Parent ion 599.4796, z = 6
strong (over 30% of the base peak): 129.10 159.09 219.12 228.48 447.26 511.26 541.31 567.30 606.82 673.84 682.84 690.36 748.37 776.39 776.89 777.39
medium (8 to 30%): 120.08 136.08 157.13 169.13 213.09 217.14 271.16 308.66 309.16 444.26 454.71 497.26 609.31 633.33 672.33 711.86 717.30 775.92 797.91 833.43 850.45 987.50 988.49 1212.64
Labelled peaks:
- 120.08: imm. F
- 136.08: imm. Y
- 213.09: internal PD
- 271.16: y5++
- 444.26: y4
- 454.71: b7++
- 511.26: b8++
- 541.31: y5
- 567.30: y15+++
- 606.82: y11++
- 609.31: b10-H2O++
- 672.33: internal PPADYK
- 673.84: b11-H2O++
- 682.84: b11++
- 748.37: b12++
- 797.91: b13++
- 833.43: b14++
- 850.45: y15++
- 1212.64: y11
Putative peptide: LEEERHNLITEMVALNPDFKPPADYKPPATR (90%)
Modifications: none
Chemical formula: C160H251N43O49S
Precursor error: +4.1 ppm
Share of listed intensity explained: 47%
Bond coverage: 10 of 30
Neutral mass: 3590.834 Da
Order not shown by the fragments: L1-N7, I9-E11, L15-N16, P17-K20, P21-K26, P28-R31

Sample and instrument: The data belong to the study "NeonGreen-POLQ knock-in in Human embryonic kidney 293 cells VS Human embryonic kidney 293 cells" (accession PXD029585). Sample from Homo sapiens. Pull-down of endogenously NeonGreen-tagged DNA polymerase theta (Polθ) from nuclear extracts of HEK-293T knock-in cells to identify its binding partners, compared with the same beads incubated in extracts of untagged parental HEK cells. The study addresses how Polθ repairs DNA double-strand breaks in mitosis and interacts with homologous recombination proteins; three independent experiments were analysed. Experimental condition: strain: HEK-293T; material: nuclear extract; extract: mNeonGreen-Trap immunoprecipitation. Enzymatic digestion was performed using trypsin. Fragmentation: HCD; instrument: Orbitrap Exploris 480.